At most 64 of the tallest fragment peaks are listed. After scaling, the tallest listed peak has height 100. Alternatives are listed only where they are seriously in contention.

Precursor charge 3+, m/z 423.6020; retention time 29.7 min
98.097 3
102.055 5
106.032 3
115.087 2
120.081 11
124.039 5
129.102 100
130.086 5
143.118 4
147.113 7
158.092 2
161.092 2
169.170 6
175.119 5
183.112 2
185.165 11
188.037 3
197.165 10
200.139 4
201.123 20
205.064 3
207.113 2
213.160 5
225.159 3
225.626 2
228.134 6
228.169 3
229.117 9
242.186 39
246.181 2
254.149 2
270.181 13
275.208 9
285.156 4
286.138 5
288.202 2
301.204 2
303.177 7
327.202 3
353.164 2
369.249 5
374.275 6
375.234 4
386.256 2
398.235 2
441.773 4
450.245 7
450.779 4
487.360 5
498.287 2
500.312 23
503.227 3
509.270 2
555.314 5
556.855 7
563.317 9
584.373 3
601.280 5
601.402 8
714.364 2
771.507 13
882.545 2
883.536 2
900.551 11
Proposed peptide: (+43.01)-IIVEGINLVKK (confidence 90%)
Mods: carbamylation on the N-terminus
Theoretical neutral mass: 1267.7864 Da
Intensity explained: 75%
Cleavages seen: 10 of 10
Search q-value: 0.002
Precursor neutral mass: 1267.784 Da
Order taken from the database: none
Labelled peaks: 129.102 [a1], 242.186 [a2], 500.312 [y9++], 201.123 [int. VE-CO], 270.181 [b2], 771.507 [y7], 185.165 [int. IV-CO], 900.551 [y8], 229.117 [int. VE], 275.208 [y2], 601.402 [y5], 147.113 [y1], 556.855 [y10++], 374.275 [y3], 228.134 [int. IN], 213.160 [int. IV], 130.086 [y1-NH3], 102.055 [Imm-E], 369.249 [b3], 487.360 [y4], 555.314 [b5], 286.138 [int. VEG], 200.139 [int. IN-CO], 441.773 [y8-H2O++], 450.779 [y8++], 285.156 [int. GIN], 228.169 [int. VK], 584.373 [y5-NH3], 327.202 [int. NLV], 301.204 [y5++], 386.256 [y7++], 498.287 [b4], 882.545 [y8-H2O]

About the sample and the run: Conditions of this sample: method: data-dependent acquisition. The peptides come from proteins digested with trypsin. Fragmentation used: HCD.